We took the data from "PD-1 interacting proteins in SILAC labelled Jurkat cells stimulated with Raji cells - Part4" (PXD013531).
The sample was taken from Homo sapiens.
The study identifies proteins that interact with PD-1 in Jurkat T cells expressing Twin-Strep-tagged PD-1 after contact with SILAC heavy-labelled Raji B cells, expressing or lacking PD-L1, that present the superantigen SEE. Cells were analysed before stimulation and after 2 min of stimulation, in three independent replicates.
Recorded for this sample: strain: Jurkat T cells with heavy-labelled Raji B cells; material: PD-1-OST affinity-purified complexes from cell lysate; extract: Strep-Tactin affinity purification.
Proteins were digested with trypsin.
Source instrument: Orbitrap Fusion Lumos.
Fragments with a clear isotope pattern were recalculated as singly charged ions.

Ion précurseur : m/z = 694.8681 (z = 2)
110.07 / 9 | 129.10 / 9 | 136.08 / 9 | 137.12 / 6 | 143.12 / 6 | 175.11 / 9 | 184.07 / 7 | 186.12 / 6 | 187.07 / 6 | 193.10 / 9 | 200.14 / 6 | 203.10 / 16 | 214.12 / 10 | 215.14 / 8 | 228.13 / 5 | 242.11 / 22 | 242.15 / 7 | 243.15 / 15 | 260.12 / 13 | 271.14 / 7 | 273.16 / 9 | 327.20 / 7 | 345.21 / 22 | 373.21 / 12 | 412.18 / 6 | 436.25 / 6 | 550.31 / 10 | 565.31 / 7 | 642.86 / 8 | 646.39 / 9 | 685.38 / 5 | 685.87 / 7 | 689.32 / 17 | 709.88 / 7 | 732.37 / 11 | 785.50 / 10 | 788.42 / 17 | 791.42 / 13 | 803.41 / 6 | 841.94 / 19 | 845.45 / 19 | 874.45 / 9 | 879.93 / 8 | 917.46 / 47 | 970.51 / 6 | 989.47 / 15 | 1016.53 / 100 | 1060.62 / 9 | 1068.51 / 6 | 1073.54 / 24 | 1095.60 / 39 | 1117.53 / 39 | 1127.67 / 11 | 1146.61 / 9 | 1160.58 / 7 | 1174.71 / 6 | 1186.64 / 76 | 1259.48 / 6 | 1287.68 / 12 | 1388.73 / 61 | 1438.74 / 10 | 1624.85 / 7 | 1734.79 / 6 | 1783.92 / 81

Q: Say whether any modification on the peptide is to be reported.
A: The answer is yes: a heavy SILAC label on K12.

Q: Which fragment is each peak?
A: {"110.07": "imm. H", "137.12": "y1-H2O+", "175.11": "a2+", "203.10": "b2+", "242.11": "b3-H2O+", "260.12": "b3+", "345.21": "a4+", "373.21": "b4+", "550.31": "y4+", "565.31": "y9++", "685.87": "p-H2O++", "788.42": "y6+", "917.46": "y7+", "1016.53": "y8+", "1186.64": "y10+", "1287.68": "y11+", "1388.73": "p+"}

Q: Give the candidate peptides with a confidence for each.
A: TTGIVETHFTFK(+8.01) (confident, 99%)

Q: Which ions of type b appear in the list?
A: b2, b3 and b4.

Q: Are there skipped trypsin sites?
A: The peptide contains none.

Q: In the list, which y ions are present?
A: y4, y6, y7, y8, y9, y10 and y11.

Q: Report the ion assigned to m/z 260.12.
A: At m/z 260.12 the ion is b3+, which denotes the first 3 residues (TTG), charge 1+.